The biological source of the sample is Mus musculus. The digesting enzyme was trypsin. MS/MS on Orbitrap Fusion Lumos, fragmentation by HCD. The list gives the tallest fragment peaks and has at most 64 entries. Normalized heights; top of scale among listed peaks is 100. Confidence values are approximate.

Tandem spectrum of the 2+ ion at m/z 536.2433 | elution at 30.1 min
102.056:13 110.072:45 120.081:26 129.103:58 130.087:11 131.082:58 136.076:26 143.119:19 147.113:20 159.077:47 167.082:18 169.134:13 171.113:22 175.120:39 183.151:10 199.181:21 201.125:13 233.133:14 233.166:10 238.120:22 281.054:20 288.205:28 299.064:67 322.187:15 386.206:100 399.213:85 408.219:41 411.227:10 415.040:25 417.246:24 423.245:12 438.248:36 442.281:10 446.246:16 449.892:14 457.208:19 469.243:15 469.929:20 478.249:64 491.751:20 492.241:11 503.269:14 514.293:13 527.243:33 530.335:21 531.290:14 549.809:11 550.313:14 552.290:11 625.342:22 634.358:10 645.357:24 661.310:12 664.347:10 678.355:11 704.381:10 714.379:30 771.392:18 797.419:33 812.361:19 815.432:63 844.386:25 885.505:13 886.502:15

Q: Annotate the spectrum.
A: 175.120 -> y1 | 288.205 -> y2 | 417.246 -> y3 | 530.335 -> y4 | 645.357 -> y5 | 812.361 -> y6 | 457.208 -> y7++ | 159.077 -> b2 | 714.379 -> y6-H3PO4 | 815.432 -> y7-H3PO4 | 408.219 -> y7-H3PO4++ | 131.082 -> a2 | 527.243 -> precursor-H2O++ | 102.056 -> Imm-E

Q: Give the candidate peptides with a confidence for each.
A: SATS(ph)DLELR (99%)

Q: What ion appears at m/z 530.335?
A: m/z 530.335 = y4; the last 4 residues (LELR), charge 1+.